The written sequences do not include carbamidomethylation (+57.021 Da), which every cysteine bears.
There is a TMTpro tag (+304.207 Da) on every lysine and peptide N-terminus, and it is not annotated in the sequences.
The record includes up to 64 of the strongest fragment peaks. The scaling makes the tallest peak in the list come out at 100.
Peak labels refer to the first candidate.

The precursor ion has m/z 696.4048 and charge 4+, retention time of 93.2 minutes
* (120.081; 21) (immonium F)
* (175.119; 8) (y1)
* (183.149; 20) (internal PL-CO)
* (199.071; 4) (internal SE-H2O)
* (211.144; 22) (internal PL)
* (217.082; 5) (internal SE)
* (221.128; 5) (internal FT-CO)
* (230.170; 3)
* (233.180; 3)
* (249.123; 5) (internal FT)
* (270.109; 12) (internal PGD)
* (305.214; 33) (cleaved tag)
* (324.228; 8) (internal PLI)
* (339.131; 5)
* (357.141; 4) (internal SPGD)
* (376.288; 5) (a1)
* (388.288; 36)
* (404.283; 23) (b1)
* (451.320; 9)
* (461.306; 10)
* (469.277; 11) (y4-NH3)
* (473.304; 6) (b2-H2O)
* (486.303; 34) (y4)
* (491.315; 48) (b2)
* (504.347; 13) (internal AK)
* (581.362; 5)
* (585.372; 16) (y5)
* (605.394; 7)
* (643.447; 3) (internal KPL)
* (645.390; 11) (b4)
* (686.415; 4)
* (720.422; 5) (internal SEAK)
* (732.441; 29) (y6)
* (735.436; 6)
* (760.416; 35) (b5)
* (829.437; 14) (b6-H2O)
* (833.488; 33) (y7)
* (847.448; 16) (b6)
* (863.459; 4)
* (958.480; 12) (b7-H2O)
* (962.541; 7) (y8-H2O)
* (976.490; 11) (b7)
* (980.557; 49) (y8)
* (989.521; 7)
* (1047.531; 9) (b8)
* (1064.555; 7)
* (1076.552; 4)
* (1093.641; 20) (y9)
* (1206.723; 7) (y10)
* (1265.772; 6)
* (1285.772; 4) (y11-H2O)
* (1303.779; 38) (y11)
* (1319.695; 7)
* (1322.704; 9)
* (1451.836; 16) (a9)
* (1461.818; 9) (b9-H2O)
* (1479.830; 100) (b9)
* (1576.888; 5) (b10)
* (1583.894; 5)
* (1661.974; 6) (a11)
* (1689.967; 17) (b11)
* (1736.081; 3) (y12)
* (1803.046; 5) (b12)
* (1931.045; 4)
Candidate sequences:
- VSPGDSEAKPLIFTFVPTLR	secure
Calculated monoisotopic mass: 2781.5926 Da | Error: -0.9 ppm | Explained intensity: 85% | Neutral mass: 2781.590 Da | Order not fixed by the main ion series: P3-G4, P17-L19

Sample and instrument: Organism: Rattus norvegicus. Conditions of this sample: material: hippocampus; time: aged (70 weeks old at start); tmt mix: ethanol gavage and water gavage rats; fraction: 20. The digestion used trypsin. Measured on Q Exactive HF.